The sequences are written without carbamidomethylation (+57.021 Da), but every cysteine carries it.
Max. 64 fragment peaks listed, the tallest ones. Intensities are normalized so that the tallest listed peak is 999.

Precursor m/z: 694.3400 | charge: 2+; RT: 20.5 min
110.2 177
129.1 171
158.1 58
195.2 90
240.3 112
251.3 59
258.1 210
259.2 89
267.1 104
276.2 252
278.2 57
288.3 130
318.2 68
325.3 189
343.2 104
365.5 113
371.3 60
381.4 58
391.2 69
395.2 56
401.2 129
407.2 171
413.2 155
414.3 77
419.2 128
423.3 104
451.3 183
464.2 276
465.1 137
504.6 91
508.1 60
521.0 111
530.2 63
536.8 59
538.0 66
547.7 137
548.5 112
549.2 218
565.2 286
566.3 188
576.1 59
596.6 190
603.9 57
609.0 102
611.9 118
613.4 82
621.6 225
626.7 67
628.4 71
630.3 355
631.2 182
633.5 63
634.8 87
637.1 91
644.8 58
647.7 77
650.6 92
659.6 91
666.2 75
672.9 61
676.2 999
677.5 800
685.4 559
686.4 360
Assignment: KPYDSANAQHEK
Conf.: 95%
PTMs: none; Monoisotopic mass: 1386.6528 Da; Share of listed intensity explained: 20%; Bonds covered: 3 of 11; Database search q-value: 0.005
Peak annotations:
  110.2 immonium H
  129.1 y1-H2O
  258.1 y2-H2O
  276.2 y2
  371.3 b3-H2O
  395.2 y3-H2O
  413.2 y3
  630.3 y11^2+
  685.4 prec-H2O^2+

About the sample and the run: Sample origin: Mus musculus. Recorded for this sample: material: retina; genotype: RhoP23H/WT heterozygous; health: retinitis pigmentosa model (autosomal dominant). Protease: trypsin. The mass spectrometer used was Orbitrap Fusion Lumos, with HCD as the fragmentation method. Fragment m/z values are accurate only to about 0.5.